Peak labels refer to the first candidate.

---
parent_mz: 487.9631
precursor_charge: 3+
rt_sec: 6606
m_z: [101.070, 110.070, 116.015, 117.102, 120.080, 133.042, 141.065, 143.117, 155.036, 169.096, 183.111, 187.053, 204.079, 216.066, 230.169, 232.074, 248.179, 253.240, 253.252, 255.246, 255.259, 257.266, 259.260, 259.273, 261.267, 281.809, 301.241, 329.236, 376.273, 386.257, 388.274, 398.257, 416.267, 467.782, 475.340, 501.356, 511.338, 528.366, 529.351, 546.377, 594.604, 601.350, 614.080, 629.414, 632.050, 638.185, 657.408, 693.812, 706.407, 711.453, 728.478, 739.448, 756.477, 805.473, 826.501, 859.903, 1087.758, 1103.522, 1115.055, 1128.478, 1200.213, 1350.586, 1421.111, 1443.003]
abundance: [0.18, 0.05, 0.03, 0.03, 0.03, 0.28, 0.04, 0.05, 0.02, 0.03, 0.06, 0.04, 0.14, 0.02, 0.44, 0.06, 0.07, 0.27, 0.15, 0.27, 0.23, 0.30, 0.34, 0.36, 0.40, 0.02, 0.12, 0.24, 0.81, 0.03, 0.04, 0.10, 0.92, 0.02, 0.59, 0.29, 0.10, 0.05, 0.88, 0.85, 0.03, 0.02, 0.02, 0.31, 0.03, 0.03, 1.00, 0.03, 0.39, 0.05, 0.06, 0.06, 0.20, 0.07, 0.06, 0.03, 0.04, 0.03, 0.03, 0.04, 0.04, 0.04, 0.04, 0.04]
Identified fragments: y(1) (376.273); y(2) (475.340); y(3) (546.377); y(4) (706.407); y(5) (805.473); b(1) (329.236); b(2) (416.267); b(3) (529.351); b(4) (657.408); b(5) (756.477); y(3)-H2O (528.366); b(2)-H2O (398.257); b(3)-H2O (511.338); b(5)-NH3 (739.448); a(1) (301.241); a(2) (388.274); a(3) (501.356); a(4) (629.414); a(5) (728.478); int(C(+57.02)A-CO) (204.079); int(C(+57.02)A) (232.074); imm(Q) (101.070); imm(C(cam)) (133.042); tag ion (230.169)
Call: (+229.16)-VSLQVC(+57.02)AVK(+229.16), 99%
Modified residues: a TMT 6/10/11-plex tag on the N-terminus, carbamidomethylation on C6 and a TMT 6/10/11-plex tag on K9
Formula: C59[13C]8H118N14[15N]2O17S
Calculated monoisotopic mass: 1460.8791 Da
Precursor mass error: -7.9 ppm
Share of listed intensity explained: 70%
Cleavages seen: 8 of 8
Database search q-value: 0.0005
Order not fixed by the main ion series: none

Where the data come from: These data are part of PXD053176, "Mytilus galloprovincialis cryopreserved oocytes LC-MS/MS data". Sample: Mytilus galloprovincialis. Conditions of this sample: material: oocytes; multiplexed conditions: seawater control, DMSO 1.5 M, ethylene glycol 1.5 M, each cryoprotectant with flash freezing or monitored slow freezing; fraction: 7. The proteins were cleaved with trypsin. Spectra were acquired on LTQ Orbitrap Elite.